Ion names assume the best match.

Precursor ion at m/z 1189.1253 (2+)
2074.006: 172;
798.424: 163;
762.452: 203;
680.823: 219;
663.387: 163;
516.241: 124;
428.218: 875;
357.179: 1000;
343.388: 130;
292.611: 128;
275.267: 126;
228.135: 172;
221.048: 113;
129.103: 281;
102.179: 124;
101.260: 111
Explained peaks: y5 = 663.39; y6 = 762.45; b2 = 228.14; b3 = 357.18; b4 = 428.22; b7 = 798.42; b12 2+ = 680.82; y1-H2O = 129.10
Best match: [+43.0058]-AIEALKEFNEDGALAVLQQFK
Conf.: 40%
Also possible: anything else (60%)
Precursor neutral mass: 2376.236 Da

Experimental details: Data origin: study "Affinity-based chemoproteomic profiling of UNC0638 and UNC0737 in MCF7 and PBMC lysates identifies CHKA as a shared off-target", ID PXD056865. Sample from Homo sapiens. The sample: strain: MCF7; material: whole cell lysate; extract: affinity pull-down on immobilised UNC0965 (biotinylated UNC0638). enzyme=trypsin. Tandem mass spectra were obtained on Q Exactive. Processing: isotope clusters collapsed and converted to charge 1; other peaks left as measured.